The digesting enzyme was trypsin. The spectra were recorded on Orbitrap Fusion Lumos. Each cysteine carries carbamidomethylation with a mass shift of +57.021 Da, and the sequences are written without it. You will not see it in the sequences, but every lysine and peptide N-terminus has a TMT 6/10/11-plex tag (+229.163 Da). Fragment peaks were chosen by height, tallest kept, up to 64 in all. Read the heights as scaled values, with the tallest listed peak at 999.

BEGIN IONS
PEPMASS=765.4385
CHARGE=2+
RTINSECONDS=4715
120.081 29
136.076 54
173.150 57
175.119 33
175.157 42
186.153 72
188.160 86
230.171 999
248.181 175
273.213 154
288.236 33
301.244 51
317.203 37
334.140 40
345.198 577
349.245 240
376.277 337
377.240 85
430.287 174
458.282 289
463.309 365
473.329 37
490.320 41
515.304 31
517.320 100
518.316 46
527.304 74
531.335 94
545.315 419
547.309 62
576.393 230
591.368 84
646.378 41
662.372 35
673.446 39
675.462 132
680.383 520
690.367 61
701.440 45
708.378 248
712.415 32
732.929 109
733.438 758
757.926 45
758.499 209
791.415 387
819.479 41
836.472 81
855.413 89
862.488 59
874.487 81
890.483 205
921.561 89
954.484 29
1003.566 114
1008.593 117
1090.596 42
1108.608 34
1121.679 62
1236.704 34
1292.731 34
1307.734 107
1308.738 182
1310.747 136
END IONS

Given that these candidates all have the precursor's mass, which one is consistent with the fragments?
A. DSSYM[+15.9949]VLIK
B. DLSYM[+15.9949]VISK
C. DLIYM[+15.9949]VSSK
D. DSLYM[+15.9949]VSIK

Final answer: B, DLSYM[+15.9949]VISK. b and y ions matched in the spectrum: 2 for A, 10 for B, 4 for C and 8 for D.

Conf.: almost certain, 99%
Fragment annotation:
* 230.171 = cleaved tag
* 733.438 = parent-64^2+
* 345.198 = b1
* 680.383 = a4
* 545.315 = b3
* 791.415 = b5-64
* 463.309 = y2
* 376.277 = y1
* 458.282 = b2
* 708.378 = b4
* 576.393 = y3
* 758.499 = y5-64
* 890.483 = b6-64
* 430.287 = a2
* 675.462 = y4
* 1008.593 = y7-64
* 1003.566 = b7-64
* 517.320 = a3
* 921.561 = y6-64
* 855.413 = b5
* 527.304 = b3-18
* 1121.679 = y8-64
* 690.367 = b4-18
* 136.076 = imm Y
* 1090.596 = b8-64
* 317.203 = a1
* 954.484 = b6